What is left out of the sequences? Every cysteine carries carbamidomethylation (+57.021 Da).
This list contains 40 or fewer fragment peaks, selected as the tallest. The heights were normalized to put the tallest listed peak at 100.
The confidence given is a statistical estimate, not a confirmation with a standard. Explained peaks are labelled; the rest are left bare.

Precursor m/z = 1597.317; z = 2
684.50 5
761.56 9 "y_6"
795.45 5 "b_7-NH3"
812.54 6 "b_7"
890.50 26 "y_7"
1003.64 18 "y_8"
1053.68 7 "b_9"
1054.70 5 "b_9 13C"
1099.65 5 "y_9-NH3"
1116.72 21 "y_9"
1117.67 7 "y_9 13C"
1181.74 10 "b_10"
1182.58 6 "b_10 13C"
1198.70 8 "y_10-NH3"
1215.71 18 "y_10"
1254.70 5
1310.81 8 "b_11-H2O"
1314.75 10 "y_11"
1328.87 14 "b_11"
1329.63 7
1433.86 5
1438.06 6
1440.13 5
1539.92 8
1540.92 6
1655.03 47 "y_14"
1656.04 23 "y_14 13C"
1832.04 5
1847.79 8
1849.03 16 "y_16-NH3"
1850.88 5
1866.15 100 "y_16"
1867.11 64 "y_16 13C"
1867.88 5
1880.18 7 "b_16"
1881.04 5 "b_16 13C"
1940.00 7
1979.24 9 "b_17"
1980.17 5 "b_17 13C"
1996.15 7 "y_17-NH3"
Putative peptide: IQAIQEELQQFPNPNEVVLLESNEQQR, high, 90%
Modified residues: none; Formula: C138H221N39O48; Matched intensity: 86%; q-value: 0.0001; Source protein: ATP synthase protein MI25 (ATP4, Q04613); Protein's organism: Arabidopsis thaliana; Residues whose order the peaks leave open: I1-E7, L8-Q9, P12-N13, P14-E16, S22-R27

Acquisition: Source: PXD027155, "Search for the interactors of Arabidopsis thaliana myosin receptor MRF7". In terms of species, the sample is from Arabidopsis thaliana. Sample conditions: strain: Col-0; material: whole seedlings; genotype: wild type; treatment: GFP-Trap pull-down; time: 2 weeks; medium: half-strength MS agar; extract: GFP-Trap co-immunoprecipitate, in-gel trypsin digest. Enzymatic digestion was performed using trypsin. Instrument used: LTQ Orbitrap Velos. Fragmentation used: CID. Low-resolution MS/MS; allow 0.5 m/z on fragment masses.